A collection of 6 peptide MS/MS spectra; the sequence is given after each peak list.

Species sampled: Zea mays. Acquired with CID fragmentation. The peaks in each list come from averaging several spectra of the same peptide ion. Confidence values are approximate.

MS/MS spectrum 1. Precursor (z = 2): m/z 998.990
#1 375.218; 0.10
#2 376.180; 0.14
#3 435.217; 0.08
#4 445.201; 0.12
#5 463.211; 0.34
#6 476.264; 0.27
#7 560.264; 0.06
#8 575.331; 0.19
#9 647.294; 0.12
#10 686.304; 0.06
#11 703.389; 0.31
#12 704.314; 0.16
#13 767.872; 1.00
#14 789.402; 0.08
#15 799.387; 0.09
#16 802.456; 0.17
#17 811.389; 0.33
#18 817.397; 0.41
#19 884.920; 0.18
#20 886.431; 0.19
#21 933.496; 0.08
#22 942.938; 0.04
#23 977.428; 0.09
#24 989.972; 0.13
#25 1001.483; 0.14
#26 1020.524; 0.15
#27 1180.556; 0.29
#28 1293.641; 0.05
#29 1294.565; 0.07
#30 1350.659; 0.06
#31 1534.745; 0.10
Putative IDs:
1) LDFSPSGIC[+57.0215]SMVQVTDLK 99%
Matched peaks:
#1 375.218; 0.10 (y3)
#2 376.180; 0.14 (b3)
#3 435.217; 0.08 (a4)
#4 445.201; 0.12 (b4-H2O)
#5 463.211; 0.34 (b4)
#6 476.264; 0.27 (y4)
#7 560.264; 0.06 (b5)
#8 575.331; 0.19 (y5)
#9 647.294; 0.12 (b6)
#10 686.304; 0.06 (b7-H2O)
#11 703.389; 0.31 (y6)
#12 704.314; 0.16 (b7)
#13 767.872; 1.00 (y14++)
#14 789.402; 0.08 (a8)
#15 799.387; 0.09 (b8-H2O)
#16 802.456; 0.17 (y7)
#17 811.389; 0.33 (y15++)
#18 817.397; 0.41 (b8)
#19 884.920; 0.18 (y16++)
#20 886.431; 0.19 (?)
#21 933.496; 0.08 (y8)
#22 942.938; 0.04 (?)
#23 977.428; 0.09 (b9)
#24 989.972; 0.13 (prec-H2O++)
#25 1001.483; 0.14 (?)
#26 1020.524; 0.15 (y9)
#27 1180.556; 0.29 (y10)
#28 1293.641; 0.05 (y11)
#29 1294.565; 0.07 (b12)
#30 1350.659; 0.06 (y12)
#31 1534.745; 0.10 (y14)

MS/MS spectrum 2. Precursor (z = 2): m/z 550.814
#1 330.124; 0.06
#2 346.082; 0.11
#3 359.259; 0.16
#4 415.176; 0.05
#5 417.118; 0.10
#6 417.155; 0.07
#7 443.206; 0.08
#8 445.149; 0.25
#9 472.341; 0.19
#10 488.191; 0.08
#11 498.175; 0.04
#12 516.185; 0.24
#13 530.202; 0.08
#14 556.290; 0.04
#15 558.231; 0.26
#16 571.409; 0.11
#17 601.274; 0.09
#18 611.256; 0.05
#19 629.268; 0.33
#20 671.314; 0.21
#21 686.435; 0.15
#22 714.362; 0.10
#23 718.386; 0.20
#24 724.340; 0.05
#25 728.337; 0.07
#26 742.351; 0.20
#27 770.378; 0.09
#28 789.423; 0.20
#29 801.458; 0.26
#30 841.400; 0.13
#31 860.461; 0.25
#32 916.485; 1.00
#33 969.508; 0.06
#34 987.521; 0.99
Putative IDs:
1) IADDDVILVK 99%
Matched peaks:
#1 330.124; 0.06 (DDV internal)
#2 346.082; 0.11 (DDD internal)
#3 359.259; 0.16 (y3)
#4 415.176; 0.05 (b4)
#5 417.118; 0.10 (ADDD internal)
#6 417.155; 0.07 (?)
#7 443.206; 0.08 (DDVI internal)
#8 445.149; 0.25 (DDDV internal)
#9 472.341; 0.19 (y4)
#10 488.191; 0.08 (?)
#11 498.175; 0.04 (?)
#12 516.185; 0.24 (?)
#13 530.202; 0.08 (b5)
#14 556.290; 0.04 (?)
#15 558.231; 0.26 (?)
#16 571.409; 0.11 (y5)
#17 601.274; 0.09 (a6)
#18 611.256; 0.05 (b6-H2O)
#19 629.268; 0.33 (b6)
#20 671.314; 0.21 (?)
#21 686.435; 0.15 (y6)
#22 714.362; 0.10 (a7)
#23 718.386; 0.20 (?)
#24 724.340; 0.05 (b7-H2O)
#25 728.337; 0.07 (?)
#26 742.351; 0.20 (b7)
#27 770.378; 0.09 (?)
#28 789.423; 0.20 (?)
#29 801.458; 0.26 (y7)
#30 841.400; 0.13 (?)
#31 860.461; 0.25 (?)
#32 916.485; 1.00 (y8)
#33 969.508; 0.06 (y9-H2O)
#34 987.521; 0.99 (y9)

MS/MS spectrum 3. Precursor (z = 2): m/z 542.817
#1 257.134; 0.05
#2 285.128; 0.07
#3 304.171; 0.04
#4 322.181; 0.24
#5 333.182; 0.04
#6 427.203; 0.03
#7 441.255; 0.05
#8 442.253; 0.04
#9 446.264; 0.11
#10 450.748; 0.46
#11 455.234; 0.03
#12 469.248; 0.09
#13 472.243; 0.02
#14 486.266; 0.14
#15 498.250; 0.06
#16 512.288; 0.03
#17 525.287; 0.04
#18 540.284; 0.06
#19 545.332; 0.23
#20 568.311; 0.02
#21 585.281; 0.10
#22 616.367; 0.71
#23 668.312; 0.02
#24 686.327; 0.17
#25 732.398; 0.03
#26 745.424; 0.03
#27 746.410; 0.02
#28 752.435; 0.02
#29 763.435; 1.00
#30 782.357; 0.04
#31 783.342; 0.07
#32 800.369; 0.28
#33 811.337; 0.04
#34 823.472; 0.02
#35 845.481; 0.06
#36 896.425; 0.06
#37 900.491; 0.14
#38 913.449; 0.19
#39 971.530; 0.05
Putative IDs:
1) LAHFAVIASR 99%
Matched peaks:
#1 257.134; 0.05 (HF-CO internal)
#2 285.128; 0.07 (HF internal)
#3 304.171; 0.04 (b3-H2O)
#4 322.181; 0.24 (b3)
#5 333.182; 0.04 (y3)
#6 427.203; 0.03 (AHFA internal)
#7 441.255; 0.05 (a4)
#8 442.253; 0.04 (?)
#9 446.264; 0.11 (y4)
#10 450.748; 0.46 (y8++)
#11 455.234; 0.03 (HFAV internal)
#12 469.248; 0.09 (b4)
#13 472.243; 0.02 (?)
#14 486.266; 0.14 (y9++)
#15 498.250; 0.06 (?)
#16 512.288; 0.03 (a5)
#17 525.287; 0.04 (?)
#18 540.284; 0.06 (b5)
#19 545.332; 0.23 (y5)
#20 568.311; 0.02 (?)
#21 585.281; 0.10 (?)
#22 616.367; 0.71 (y6)
#23 668.312; 0.02 (?)
#24 686.327; 0.17 (?)
#25 732.398; 0.03 (?)
#26 745.424; 0.03 (y7-H2O)
#27 746.410; 0.02 (y7-NH3)
#28 752.435; 0.02 (b7)
#29 763.435; 1.00 (y7)
#30 782.357; 0.04 (?)
#31 783.342; 0.07 (?)
#32 800.369; 0.28 (?)
#33 811.337; 0.04 (?)
#34 823.472; 0.02 (b8)
#35 845.481; 0.06 (?)
#36 896.425; 0.06 (?)
#37 900.491; 0.14 (y8)
#38 913.449; 0.19 (?)
#39 971.530; 0.05 (y9)

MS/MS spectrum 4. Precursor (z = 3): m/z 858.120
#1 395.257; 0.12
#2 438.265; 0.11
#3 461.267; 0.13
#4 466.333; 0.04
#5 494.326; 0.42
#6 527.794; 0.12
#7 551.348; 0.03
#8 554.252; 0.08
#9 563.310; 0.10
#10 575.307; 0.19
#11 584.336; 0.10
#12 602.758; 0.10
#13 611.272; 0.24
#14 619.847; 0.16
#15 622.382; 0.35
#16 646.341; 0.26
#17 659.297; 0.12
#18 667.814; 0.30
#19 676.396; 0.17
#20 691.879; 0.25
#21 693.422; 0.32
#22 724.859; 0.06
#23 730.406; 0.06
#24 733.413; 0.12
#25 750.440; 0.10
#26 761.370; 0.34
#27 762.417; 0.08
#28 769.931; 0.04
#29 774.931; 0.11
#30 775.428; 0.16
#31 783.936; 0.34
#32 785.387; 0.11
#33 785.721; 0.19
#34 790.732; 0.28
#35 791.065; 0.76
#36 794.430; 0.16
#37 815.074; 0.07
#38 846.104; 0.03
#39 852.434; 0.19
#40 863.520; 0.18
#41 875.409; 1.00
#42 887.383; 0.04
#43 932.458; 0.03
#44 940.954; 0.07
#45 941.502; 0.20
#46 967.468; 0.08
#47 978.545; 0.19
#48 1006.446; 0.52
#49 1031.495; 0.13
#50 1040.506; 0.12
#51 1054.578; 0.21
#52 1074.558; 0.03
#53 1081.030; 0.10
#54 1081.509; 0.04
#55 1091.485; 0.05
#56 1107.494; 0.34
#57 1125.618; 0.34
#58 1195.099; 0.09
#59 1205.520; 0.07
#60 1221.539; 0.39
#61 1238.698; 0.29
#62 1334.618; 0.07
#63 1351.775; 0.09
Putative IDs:
1) LAPLVQAGLDFLLNTMNDANSQVK 99%
Matched peaks:
#1 395.257; 0.12 (b4)
#2 438.265; 0.11 (PLVQ internal)
#3 461.267; 0.13 (y4)
#4 466.333; 0.04 (a5)
#5 494.326; 0.42 (b5)
#6 527.794; 0.12 (?)
#7 551.348; 0.03 (?)
#8 554.252; 0.08 (y10++)
#9 563.310; 0.10 (?)
#10 575.307; 0.19 (y5)
#11 584.336; 0.10 (?)
#12 602.758; 0.10 (y11-NH3++)
#13 611.272; 0.24 (y11++)
#14 619.847; 0.16 (?)
#15 622.382; 0.35 (b6)
#16 646.341; 0.26 (y6)
#17 659.297; 0.12 (y12-NH3++)
#18 667.814; 0.30 (y12++)
#19 676.396; 0.17 (b7-NH3)
#20 691.879; 0.25 (?)
#21 693.422; 0.32 (b7)
#22 724.859; 0.06 (?)
#23 730.406; 0.06 (?)
#24 733.413; 0.12 (b8-NH3)
#25 750.440; 0.10 (b8)
#26 761.370; 0.34 (y7)
#27 762.417; 0.08 (?)
#28 769.931; 0.04 (?)
#29 774.931; 0.11 (?)
#30 775.428; 0.16 (?)
#31 783.936; 0.34 (?)
#32 785.387; 0.11 (?)
#33 785.721; 0.19 (?)
#34 790.732; 0.28 (?)
#35 791.065; 0.76 (?)
#36 794.430; 0.16 (?)
#37 815.074; 0.07 (?)
#38 846.104; 0.03 (?)
#39 852.434; 0.19 (prec-NH3+++)
#40 863.520; 0.18 (b9)
#41 875.409; 1.00 (y8)
#42 887.383; 0.04 (?)
#43 932.458; 0.03 (?)
#44 940.954; 0.07 (?)
#45 941.502; 0.20 (?)
#46 967.468; 0.08 (y18-NH3++)
#47 978.545; 0.19 (b10)
#48 1006.446; 0.52 (y9)
#49 1031.495; 0.13 (y19-NH3++)
#50 1040.506; 0.12 (?)
#51 1054.578; 0.21 (?)
#52 1074.558; 0.03 (?)
#53 1081.030; 0.10 (y20-NH3++)
#54 1081.509; 0.04 (?)
#55 1091.485; 0.05 (?)
#56 1107.494; 0.34 (y10)
#57 1125.618; 0.34 (b11)
#58 1195.099; 0.09 (?)
#59 1205.520; 0.07 (?)
#60 1221.539; 0.39 (y11)
#61 1238.698; 0.29 (b12)
#62 1334.618; 0.07 (y12)
#63 1351.775; 0.09 (b13)

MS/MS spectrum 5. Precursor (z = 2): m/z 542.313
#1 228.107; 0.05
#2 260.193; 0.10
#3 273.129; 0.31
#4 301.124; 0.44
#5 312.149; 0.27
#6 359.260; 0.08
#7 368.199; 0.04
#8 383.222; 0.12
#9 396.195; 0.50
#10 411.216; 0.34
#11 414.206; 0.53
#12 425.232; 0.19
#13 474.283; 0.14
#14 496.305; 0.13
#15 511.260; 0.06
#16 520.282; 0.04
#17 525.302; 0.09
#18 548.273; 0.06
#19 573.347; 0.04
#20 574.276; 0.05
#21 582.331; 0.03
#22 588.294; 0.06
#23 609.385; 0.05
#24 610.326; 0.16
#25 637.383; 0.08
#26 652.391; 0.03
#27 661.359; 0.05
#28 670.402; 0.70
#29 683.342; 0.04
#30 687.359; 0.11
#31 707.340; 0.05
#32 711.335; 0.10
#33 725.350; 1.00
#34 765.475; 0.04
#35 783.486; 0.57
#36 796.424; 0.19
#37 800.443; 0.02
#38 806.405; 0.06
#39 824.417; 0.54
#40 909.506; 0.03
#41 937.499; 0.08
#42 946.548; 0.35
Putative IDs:
1) HYLPVDVIK 99%
Matched peaks:
#1 228.107; 0.05 (?)
#2 260.193; 0.10 (y2)
#3 273.129; 0.31 (a2)
#4 301.124; 0.44 (b2)
#5 312.149; 0.27 (PVD internal)
#6 359.260; 0.08 (y3)
#7 368.199; 0.04 (?)
#8 383.222; 0.12 (?)
#9 396.195; 0.50 (b3-H2O)
#10 411.216; 0.34 (PVDV internal)
#11 414.206; 0.53 (b3)
#12 425.232; 0.19 (LPVD internal)
#13 474.283; 0.14 (y4)
#14 496.305; 0.13 (?)
#15 511.260; 0.06 (b4)
#16 520.282; 0.04 (?)
#17 525.302; 0.09 (?)
#18 548.273; 0.06 (?)
#19 573.347; 0.04 (y5)
#20 574.276; 0.05 (?)
#21 582.331; 0.03 (a5)
#22 588.294; 0.06 (?)
#23 609.385; 0.05 (?)
#24 610.326; 0.16 (b5)
#25 637.383; 0.08 (?)
#26 652.391; 0.03 (y6-H2O)
#27 661.359; 0.05 (?)
#28 670.402; 0.70 (y6)
#29 683.342; 0.04 (?)
#30 687.359; 0.11 (?)
#31 707.340; 0.05 (b6-H2O)
#32 711.335; 0.10 (?)
#33 725.350; 1.00 (b6)
#34 765.475; 0.04 (y7-H2O)
#35 783.486; 0.57 (y7)
#36 796.424; 0.19 (a7)
#37 800.443; 0.02 (?)
#38 806.405; 0.06 (b7-H2O)
#39 824.417; 0.54 (b7)
#40 909.506; 0.03 (a8)
#41 937.499; 0.08 (b8)
#42 946.548; 0.35 (y8)

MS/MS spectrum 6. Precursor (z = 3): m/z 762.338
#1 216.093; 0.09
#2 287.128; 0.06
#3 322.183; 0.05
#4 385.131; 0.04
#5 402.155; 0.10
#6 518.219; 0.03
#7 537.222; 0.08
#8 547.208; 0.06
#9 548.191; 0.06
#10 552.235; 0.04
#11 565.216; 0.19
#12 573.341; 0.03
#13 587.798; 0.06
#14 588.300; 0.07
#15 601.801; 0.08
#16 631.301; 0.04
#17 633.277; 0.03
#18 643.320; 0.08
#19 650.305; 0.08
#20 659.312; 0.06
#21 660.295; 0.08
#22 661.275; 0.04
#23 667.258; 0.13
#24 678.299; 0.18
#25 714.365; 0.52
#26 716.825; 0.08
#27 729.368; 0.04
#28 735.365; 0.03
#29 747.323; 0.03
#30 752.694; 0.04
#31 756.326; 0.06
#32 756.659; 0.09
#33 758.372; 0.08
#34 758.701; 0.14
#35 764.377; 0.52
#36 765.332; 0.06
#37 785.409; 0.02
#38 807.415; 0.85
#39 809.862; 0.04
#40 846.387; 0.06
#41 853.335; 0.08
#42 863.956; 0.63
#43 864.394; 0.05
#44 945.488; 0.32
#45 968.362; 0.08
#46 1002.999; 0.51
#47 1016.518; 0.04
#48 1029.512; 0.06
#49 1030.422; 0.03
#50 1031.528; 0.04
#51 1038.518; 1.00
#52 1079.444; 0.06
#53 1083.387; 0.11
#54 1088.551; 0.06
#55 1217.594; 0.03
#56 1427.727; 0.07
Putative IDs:
1) KPPLHASGGGGGWDDWDDDFR 90%
Matched peaks:
#1 216.093; 0.09 (ASG internal)
#2 287.128; 0.06 (?)
#3 322.183; 0.05 (y2)
#4 385.131; 0.04 (?)
#5 402.155; 0.10 (?)
#6 518.219; 0.03 (?)
#7 537.222; 0.08 (?)
#8 547.208; 0.06 (?)
#9 548.191; 0.06 (?)
#10 552.235; 0.04 (y4)
#11 565.216; 0.19 (?)
#12 573.341; 0.03 (b5)
#13 587.798; 0.06 (?)
#14 588.300; 0.07 (?)
#15 601.801; 0.08 (b13++)
#16 631.301; 0.04 (?)
#17 633.277; 0.03 (?)
#18 643.320; 0.08 (?)
#19 650.305; 0.08 (b14-H2O++)
#20 659.312; 0.06 (b14++)
#21 660.295; 0.08 (?)
#22 661.275; 0.04 (?)
#23 667.258; 0.13 (y5)
#24 678.299; 0.18 (?)
#25 714.365; 0.52 (?)
#26 716.825; 0.08 (b15++)
#27 729.368; 0.04 (?)
#28 735.365; 0.03 (?)
#29 747.323; 0.03 (?)
#30 752.694; 0.04 (?)
#31 756.326; 0.06 (prec-H2O+++)
#32 756.659; 0.09 (prec-NH3+++)
#33 758.372; 0.08 (?)
#34 758.701; 0.14 (?)
#35 764.377; 0.52 (?)
#36 765.332; 0.06 (?)
#37 785.409; 0.02 (?)
#38 807.415; 0.85 (?)
#39 809.862; 0.04 (b16++)
#40 846.387; 0.06 (?)
#41 853.335; 0.08 (y6)
#42 863.956; 0.63 (?)
#43 864.394; 0.05 (?)
#44 945.488; 0.32 (?)
#45 968.362; 0.08 (y7)
#46 1002.999; 0.51 (?)
#47 1016.518; 0.04 (b12)
#48 1029.512; 0.06 (?)
#49 1030.422; 0.03 (y19++)
#50 1031.528; 0.04 (?)
#51 1038.518; 1.00 (?)
#52 1079.444; 0.06 (?)
#53 1083.387; 0.11 (y8)
#54 1088.551; 0.06 (?)
#55 1217.594; 0.03 (?)
#56 1427.727; 0.07 (?)